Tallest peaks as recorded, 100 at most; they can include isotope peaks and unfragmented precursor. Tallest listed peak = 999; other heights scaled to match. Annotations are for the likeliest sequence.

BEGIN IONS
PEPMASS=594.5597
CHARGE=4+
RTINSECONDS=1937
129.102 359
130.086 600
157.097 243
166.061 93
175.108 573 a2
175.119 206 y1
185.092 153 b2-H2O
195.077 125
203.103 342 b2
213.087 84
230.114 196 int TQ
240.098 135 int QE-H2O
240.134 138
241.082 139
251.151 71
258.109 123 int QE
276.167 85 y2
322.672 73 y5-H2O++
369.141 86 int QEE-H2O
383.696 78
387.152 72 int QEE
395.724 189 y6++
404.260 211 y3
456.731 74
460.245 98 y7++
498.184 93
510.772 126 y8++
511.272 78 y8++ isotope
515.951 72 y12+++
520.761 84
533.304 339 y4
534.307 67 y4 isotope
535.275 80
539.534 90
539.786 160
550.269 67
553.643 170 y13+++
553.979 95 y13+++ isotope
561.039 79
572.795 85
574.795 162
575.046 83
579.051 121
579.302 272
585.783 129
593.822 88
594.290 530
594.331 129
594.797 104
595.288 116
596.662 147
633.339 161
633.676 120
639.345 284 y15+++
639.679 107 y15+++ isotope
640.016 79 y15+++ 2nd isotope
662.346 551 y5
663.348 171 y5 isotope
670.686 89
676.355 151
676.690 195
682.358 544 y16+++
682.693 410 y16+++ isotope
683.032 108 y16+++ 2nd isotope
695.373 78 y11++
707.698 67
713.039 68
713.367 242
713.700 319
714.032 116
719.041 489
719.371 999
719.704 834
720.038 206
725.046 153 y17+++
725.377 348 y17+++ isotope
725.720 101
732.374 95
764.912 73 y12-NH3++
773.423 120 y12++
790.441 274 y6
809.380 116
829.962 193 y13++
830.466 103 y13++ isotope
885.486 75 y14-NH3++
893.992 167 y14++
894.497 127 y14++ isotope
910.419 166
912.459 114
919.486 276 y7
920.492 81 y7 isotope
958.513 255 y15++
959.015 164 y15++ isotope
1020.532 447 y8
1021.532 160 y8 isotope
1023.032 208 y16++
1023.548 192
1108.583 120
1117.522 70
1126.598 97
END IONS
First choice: TTQEEQLRQQITEKEEKTR - confident, 99%
Formula: C97H167N31O38
Calculated monoisotopic mass: 2374.2088 Da
Precursor error: +0.4 ppm
Matched intensity: 48%
Bond coverage: 15 of 18
Protein match: Nucleoprotein TPR (TPR, P12270)
Position in protein: 1536-1554
Species: Homo sapiens
Measured neutral mass: 2374.210 Da

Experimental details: Taxon: Homo sapiens. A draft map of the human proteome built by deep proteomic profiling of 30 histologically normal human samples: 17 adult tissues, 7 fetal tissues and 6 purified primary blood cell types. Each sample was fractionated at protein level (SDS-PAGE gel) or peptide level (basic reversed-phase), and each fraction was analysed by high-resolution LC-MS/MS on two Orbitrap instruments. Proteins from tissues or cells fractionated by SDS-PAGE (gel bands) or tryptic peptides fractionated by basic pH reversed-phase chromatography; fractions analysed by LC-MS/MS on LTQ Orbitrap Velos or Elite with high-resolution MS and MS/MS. Sample details: clinical group: histologically normal; time: fetal; material: ovary; extract: basic reversed-phase peptide fractionation; method: basic reversed-phase fractionation, LTQ Orbitrap Elite; fraction: 22. The peptides result from digestion with trypsin. Fragmentation method: HCD.